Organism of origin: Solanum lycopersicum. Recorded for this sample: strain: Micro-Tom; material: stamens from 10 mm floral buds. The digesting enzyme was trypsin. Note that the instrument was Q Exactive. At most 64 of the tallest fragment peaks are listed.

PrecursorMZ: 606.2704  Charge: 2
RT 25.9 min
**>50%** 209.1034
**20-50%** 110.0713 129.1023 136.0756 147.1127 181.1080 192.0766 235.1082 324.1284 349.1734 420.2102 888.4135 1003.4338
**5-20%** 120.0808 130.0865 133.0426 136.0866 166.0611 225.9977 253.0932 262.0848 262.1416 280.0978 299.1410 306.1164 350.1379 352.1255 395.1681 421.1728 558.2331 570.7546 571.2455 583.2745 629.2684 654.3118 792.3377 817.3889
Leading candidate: AHDAYAYASDK
Estimated probability: 0.99
Modifications: none
Formula: C53H74N14O19
Mass error: +0.6 ppm
Bonds covered: 10 of 10
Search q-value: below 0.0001
Protein: Uncharacterized protein (A0A3Q7F9L2)
Protein positions: 270-280
Protein's organism: Solanum lycopersicum
Observed mass: 1210.526 Da
Residues whose order the peaks leave open: none
Fragment ions: 147.1127 is y1, 262.1416 is y2, 349.1734 is y3, 420.2102 is y4, 583.2745 is y5, 654.3118 is y6, 817.3889 is y7, 888.4135 is y8, 1003.4338 is y9, 570.7546 is y10 2+, 209.1034 is b2, 324.1284 is b3, 395.1681 is b4, 558.2331 is b5, 629.2684 is b6, 792.3377 is b7, 129.1023 is y1-H2O, 130.0865 is y1-NH3, 306.1164 is b3-H2O, 181.1080 is a2, 235.1082 is AY internal, 253.0932 is HD internal, 350.1379 is DAY internal, 421.1728 is DAYA internal, 110.0713 is imm(H), 136.0756 is imm(Y)